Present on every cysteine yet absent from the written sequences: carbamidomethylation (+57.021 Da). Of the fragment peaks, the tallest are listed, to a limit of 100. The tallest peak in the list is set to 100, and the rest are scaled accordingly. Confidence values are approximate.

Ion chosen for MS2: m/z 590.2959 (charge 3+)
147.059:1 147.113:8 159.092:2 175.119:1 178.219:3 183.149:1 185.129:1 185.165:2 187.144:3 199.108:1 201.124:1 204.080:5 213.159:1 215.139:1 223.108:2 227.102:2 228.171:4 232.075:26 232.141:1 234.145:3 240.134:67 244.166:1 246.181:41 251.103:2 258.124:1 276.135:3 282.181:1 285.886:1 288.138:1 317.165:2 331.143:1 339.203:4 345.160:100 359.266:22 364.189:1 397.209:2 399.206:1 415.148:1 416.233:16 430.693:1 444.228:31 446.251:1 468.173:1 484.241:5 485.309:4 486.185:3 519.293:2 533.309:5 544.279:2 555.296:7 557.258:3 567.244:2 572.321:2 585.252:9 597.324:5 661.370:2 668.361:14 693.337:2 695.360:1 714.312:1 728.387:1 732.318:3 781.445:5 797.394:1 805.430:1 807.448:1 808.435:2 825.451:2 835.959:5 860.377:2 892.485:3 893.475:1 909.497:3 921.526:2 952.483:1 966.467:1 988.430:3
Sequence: SPDDAVFQQIALSYSK
Probability correct: 99%
Also possible: -
Chemical formula: C79H121N19O27 | Calculated mass: 1767.8679 Da | Precursor mass error: -1.2 ppm | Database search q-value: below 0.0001 | Protein's organism: Homo sapiens
Ions assigned: 147.113 is y1, 199.108 is y3++, 234.145 is y2, 397.209 is y3, 415.148 is b4, 446.251 is y8-H2O++, 468.173 is b5-H2O, 484.241 is y4, 486.185 is b5, 557.258 is a6, 567.244 is b6-H2O, 585.252 is b6, 597.324 is y5, 668.361 is y6, 714.312 is b7-H2O, 732.318 is b7, 781.445 is y7, 860.377 is b8, 892.485 is y8-NH3, 909.497 is y8, 988.430 is b9

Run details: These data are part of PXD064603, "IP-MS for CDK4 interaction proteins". The material is from Homo sapiens. Sample details: strain: HEK-293T; material: cells; genotype: Flag-CDK4 overexpression; treatment: anti-Flag immunoprecipitation; time: 48 h after transfection; extract: Flag M2-agarose pull-down, SDS-PAGE. The peptides come from proteins digested with trypsin. For these measurements the instrument was Orbitrap Fusion Lumos and fragmentation was done by HCD.